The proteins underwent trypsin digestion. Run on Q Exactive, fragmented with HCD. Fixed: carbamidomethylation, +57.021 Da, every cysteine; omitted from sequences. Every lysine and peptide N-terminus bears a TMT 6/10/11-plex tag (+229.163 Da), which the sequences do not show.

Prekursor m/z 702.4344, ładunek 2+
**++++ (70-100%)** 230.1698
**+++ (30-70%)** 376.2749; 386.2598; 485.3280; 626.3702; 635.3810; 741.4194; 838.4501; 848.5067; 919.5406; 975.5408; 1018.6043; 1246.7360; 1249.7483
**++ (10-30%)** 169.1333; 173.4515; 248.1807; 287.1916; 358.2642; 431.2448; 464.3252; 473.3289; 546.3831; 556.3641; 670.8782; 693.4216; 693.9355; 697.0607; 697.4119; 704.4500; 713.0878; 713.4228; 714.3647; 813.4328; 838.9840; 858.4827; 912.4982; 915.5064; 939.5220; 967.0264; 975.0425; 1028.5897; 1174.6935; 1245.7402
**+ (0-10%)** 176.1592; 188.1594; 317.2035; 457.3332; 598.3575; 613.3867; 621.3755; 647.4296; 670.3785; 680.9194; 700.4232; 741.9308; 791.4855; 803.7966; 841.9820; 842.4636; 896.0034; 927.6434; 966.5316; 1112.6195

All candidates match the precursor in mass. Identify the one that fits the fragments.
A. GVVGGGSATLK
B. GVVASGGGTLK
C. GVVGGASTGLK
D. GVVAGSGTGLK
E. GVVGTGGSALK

Option D. Counting the matched b and y ions gives 8 for A, 13 for B, 11 for C, 17 for D and 11 for E.

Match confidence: 0.99
Interpreted peaks: {"376.2749": "y_1", "546.3831": "y_3", "647.4296": "y_4", "704.4500": "y_5", "791.4855": "y_6", "848.5067": "y_7", "919.5406": "y_8", "1018.6043": "y_9", "287.1916": "b_1", "386.2598": "b_2", "485.3280": "b_3", "556.3641": "b_4", "613.3867": "b_5", "700.4232": "b_6", "858.4827": "b_8", "915.5064": "b_9", "1028.5897": "b_10", "358.2642": "a_2", "457.3332": "a_3", "693.4216": "p-H2O^2+", "230.1698": "whole tag"}
Likely also present: SNPGEVVKPDSYK (3+), giving b_2 431.2448, y_3 626.3702, b_5 714.3647, b_6 813.4328, y_5 838.4501, b_7 912.4982